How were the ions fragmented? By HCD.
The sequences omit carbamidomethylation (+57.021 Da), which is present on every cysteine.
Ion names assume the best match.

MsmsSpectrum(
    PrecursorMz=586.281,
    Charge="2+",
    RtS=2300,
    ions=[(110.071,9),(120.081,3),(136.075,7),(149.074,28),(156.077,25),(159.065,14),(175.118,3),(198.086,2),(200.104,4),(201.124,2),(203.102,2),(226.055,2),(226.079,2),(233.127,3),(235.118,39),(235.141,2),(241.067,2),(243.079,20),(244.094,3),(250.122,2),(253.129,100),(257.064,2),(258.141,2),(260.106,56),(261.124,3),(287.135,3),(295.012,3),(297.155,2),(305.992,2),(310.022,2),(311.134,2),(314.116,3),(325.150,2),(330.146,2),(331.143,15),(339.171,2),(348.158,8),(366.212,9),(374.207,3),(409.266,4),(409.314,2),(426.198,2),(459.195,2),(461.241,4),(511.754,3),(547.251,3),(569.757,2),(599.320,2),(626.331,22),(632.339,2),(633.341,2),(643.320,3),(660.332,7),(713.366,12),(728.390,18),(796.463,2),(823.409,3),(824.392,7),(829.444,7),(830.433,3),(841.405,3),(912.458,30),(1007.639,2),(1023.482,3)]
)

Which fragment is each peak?
156.08 [y1]; 253.13 [y2]; 366.21 [y3]; 626.33 [y5]; 713.37 [y6]; 912.46 [y8]; 260.11 [b2]; 331.14 [b3]; 459.20 [b4]; 235.12 [y2-18]; 823.41 [y7-18]; 824.39 [y7-17]; 1023.48 [y9-17]; 511.75 [y9-18^2]; 243.08 [b2-17]; 314.12 [b3-17]; 200.10 [internal QA]; 233.13 [internal PY-28]; 261.12 [internal PY]; 287.14 [internal AQS]; 330.15 [internal SPY-18]; 348.16 [internal SPY]; 374.21 [internal PYL]; 461.24 [internal SPYL]; 110.07 [immonium H]; 136.08 [immonium Y]

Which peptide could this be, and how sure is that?
MQAQSPYLPH, probability 99%

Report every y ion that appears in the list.
y1, y2, y3, y5, y6 and y8.

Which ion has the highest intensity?
m/z: 253.129 | Ion: y2 | Description: the last 2 residues (PH), charge 1+

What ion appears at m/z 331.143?
m/z 331.143 corresponds to b3, i.e. the first 3 residues (MQA), charge 1+.

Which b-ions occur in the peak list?
b2, b3 and b4.